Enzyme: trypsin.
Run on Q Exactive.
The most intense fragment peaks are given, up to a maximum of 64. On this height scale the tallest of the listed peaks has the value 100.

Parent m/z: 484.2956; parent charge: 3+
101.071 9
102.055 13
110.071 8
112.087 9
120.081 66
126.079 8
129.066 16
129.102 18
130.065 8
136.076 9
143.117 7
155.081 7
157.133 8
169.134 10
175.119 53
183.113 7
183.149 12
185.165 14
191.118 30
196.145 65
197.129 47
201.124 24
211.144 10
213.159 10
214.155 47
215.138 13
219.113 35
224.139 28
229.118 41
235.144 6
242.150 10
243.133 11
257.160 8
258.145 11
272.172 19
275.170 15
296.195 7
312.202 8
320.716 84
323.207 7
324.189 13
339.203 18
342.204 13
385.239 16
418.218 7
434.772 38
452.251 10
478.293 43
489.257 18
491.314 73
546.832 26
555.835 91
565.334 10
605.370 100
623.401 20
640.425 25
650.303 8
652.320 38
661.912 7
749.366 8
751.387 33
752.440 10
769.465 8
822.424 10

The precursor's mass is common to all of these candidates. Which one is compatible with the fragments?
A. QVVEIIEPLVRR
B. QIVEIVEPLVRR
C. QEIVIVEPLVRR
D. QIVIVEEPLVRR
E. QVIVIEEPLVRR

B

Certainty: high
Labelled peaks:
605.37 y10++
555.84 y9++
320.72 y5++
491.31 y8++
175.12 y1
214.16 a2
478.29 p-H2O+++
229.12 internal VE
434.77 y7++
224.14 b2-H2O
546.83 y9-H2O++
640.43 y5
201.12 internal VE-CO
623.40 y5-NH3
385.24 y6++
185.17 internal IV-CO
324.19 b3-NH3
342.20 internal IVE
215.14 internal EI-CO
102.06 imm(E)
183.15 internal PL-CO
243.13 internal EI
211.14 internal PL
452.25 b4-H2O
242.15 b2
213.16 internal IV
565.33 b5-H2O
752.44 y6-NH3
101.07 a1
112.09 imm(R-NH3)
769.47 y6
312.20 y5-NH3++
661.91 y11++
323.21 b3-H2O
Probable second peptide in the scan: FAVYAGWR, charge 2, m/z 485.25; its peaks: b2 219.11, y3 418.22, y4 489.26, y5 652.32, y6 751.39, y7 822.42